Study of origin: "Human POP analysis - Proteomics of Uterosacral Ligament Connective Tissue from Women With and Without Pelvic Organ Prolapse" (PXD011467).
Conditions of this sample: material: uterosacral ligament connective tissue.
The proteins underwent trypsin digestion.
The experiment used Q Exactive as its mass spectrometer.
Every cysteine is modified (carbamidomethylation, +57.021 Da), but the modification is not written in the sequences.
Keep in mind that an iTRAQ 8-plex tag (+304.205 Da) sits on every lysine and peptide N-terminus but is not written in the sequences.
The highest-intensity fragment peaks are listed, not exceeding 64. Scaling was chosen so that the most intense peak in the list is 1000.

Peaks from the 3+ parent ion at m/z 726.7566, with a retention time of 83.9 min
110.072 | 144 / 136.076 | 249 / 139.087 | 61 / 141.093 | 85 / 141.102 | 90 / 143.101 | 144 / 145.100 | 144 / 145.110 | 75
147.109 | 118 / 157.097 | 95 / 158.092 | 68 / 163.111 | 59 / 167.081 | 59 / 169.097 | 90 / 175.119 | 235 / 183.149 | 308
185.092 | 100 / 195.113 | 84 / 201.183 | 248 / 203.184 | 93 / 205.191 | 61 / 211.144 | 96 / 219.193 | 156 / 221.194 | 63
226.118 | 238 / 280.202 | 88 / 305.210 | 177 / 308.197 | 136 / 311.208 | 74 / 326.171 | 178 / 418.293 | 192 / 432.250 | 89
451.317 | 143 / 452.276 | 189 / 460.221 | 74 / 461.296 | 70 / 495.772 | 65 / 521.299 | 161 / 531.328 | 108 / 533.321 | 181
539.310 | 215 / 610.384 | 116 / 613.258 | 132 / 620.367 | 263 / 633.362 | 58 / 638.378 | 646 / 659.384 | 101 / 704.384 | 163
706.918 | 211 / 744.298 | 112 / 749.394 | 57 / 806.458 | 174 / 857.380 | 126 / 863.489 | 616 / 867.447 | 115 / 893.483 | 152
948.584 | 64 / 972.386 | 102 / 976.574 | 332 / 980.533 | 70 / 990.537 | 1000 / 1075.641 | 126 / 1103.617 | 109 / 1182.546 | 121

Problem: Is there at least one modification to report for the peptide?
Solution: No, none to report.

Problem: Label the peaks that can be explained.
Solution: 175.119: y1; 531.328: y5; 659.384: y6; 893.483: y8; 990.537: y9; 495.772: y9++; 1103.617: y10; 452.276: b1; 539.310: b2; 638.378: b3; 806.458: b5; 863.489: b6; 976.574: b7; 1075.641: b8; 158.092: y1-NH3; 521.299: b2-H2O; 620.367: b3-H2O; 610.384: a3; 948.584: a7; 141.102: int(PA-CO); 157.097: int(PS-CO); 167.081: int(PS-H2O); 169.097: int(PA); 183.149: int(IP-CO); 185.092: int(PS); 211.144: int(IP); 226.118: int(PAG); 460.221: int(PSFQ); 305.210: intact tag

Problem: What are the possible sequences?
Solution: FSVPAGIVIPSFQALTAR (almost certain)

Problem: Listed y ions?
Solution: y1, y5, y6, y8, y9 and y10.

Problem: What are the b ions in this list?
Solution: b1, b2, b3, b5, b6, b7 and b8.

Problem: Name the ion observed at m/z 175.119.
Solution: The peak at m/z 175.119 is assigned to y1, which represents the last residue (R), charge 1+.